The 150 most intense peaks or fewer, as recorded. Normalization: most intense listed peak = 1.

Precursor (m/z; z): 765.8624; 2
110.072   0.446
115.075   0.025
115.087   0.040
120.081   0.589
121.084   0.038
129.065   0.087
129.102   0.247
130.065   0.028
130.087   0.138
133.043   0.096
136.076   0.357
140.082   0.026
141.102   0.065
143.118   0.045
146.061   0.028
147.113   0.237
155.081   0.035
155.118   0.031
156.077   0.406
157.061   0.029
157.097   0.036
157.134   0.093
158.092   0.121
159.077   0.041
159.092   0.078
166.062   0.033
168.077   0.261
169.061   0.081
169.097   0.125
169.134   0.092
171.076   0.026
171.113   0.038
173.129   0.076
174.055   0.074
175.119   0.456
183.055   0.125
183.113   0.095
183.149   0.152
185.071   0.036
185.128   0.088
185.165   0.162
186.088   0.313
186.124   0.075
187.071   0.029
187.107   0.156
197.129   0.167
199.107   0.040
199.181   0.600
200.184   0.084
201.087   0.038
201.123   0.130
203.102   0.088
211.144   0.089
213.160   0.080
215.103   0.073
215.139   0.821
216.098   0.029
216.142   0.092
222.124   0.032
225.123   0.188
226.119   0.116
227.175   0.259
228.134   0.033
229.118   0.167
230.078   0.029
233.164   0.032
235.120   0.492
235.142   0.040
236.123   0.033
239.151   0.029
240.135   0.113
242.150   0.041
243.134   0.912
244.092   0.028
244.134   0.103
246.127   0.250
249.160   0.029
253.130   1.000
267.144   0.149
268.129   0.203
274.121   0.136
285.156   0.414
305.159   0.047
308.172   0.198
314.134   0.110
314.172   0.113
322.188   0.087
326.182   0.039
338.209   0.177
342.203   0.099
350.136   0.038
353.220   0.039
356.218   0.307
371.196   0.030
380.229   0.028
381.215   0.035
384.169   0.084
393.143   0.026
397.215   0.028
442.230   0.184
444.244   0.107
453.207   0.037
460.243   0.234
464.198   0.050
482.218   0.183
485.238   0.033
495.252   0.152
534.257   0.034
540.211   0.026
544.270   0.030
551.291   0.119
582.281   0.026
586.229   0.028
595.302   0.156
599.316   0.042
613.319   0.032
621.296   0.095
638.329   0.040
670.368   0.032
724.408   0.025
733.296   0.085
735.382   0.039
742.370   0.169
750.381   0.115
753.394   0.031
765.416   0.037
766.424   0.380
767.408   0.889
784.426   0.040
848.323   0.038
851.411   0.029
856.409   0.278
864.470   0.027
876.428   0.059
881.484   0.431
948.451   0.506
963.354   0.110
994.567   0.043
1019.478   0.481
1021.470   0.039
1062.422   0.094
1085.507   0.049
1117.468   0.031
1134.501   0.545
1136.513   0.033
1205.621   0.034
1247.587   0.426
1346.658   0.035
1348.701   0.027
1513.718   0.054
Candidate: EIILVDDFSDMPH
Confidence in the match: confident
PTMs: none; Formula: C68H103N15O23S; Calculated monoisotopic mass: 1529.7072 Da; Error: +2.0 ppm; Intensity explained: 28%; Bond coverage: 10 of 12; Cleavage: one end was not made by the enzyme; Order not shown by the fragments: E1-I2, S9-D10
Peak annotations: immonium H at 110.072, immonium F at 120.081, immonium F 13C at 121.084, y1+ at 156.077, a2+ at 215.139, a2+ 13C at 216.142, b2-H2O+ at 225.123, y2-H2O+ at 235.120, y2-H2O+ 13C at 236.123, b2+ at 243.134, y2+ at 253.130, b3-H2O+ at 338.209, internal DFS at 350.136, b3+ at 356.218, y3+ at 384.169, y5+ at 586.229, y6+ at 733.296, y7+ at 848.323, y8+ at 963.354, y9+ at 1062.422

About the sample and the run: Species in the dataset: Spodoptera frugiperda and Trichoplusia ni. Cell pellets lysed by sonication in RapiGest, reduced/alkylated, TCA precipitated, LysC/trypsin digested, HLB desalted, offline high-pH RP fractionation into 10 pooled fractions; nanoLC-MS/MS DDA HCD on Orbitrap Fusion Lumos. Sample conditions: strain: Sf21; material: cells; extract: tryptic peptides, high pH reversed-phase prefractionated; method: MaxQuant Andromeda peak list, HCD FTMS. Proteolytic enzyme: trypsin. Multiply charged fragments may be listed at their singly charged m/z, since the data were charge-deconvoluted.